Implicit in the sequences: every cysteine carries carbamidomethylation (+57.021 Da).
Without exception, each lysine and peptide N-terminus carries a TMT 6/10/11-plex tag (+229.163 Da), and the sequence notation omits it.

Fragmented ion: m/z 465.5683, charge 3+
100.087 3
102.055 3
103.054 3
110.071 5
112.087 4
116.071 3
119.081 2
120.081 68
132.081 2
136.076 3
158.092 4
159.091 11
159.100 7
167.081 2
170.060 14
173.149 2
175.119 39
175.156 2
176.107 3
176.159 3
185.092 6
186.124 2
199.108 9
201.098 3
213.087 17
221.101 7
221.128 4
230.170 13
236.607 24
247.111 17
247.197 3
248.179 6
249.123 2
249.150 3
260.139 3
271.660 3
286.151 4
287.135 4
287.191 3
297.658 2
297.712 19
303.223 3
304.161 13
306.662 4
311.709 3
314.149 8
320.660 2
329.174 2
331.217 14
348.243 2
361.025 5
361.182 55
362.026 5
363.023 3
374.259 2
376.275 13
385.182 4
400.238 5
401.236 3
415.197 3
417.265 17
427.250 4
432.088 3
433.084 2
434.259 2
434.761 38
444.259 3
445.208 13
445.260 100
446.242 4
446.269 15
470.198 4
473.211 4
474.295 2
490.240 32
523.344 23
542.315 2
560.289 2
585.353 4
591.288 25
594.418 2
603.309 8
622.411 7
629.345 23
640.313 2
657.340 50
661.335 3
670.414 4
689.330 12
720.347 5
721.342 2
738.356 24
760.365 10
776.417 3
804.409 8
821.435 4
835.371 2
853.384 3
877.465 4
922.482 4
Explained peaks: 445.260 [b2] | 120.081 [F immonium] | 657.340 [b4] | 175.119 [y1] | 490.240 [y3] | 591.288 [y4] | 738.356 [y5] | 629.345 [a4] | 213.087 [internal PD] | 417.265 [a2] | 331.217 [b1] | 230.170 [tag ion] | 304.161 [y2] | 159.091 [W immonium] | 804.409 [b5] | 185.092 [internal PD-CO] | 720.347 [y5-H2O] | 286.151 [y2-H2O] | 473.211 [y3-NH3] | 427.250 [b2-H2O] | 158.092 [y1-NH3] | 221.128 [internal FT-CO] | 112.087 [R-NH3 immonium] | 287.135 [y2-NH3] | 853.384 [y6] | 776.417 [a5] | 102.055 [E immonium] | 303.223 [a1] | 249.123 [internal FT] | 835.371 [y6-H2O] | 542.315 [b3] | 640.313 [b4-NH3]
Match: TNPDFTWER
P(correct): 99%
Mods: only the fixed ones
Monoisotopic mass: 1393.6829 Da
Backbone bonds with an ion: 8 of 8
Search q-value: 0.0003
From protein: S-adenosylmethionine synthase (metK, A0A6P1ZJX8)
Protein's organism: Oceanidesulfovibrio marinus
Measured neutral mass: 1393.683 Da
Order not shown by the fragments: none

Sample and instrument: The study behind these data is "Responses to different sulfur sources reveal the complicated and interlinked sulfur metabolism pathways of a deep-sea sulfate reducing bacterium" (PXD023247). The analysed material came from Oceanidesulfovibrio marinus. Protease for the digest: trypsin. Peptides were fragmented with HCD and the spectra were recorded on Q Exactive Plus.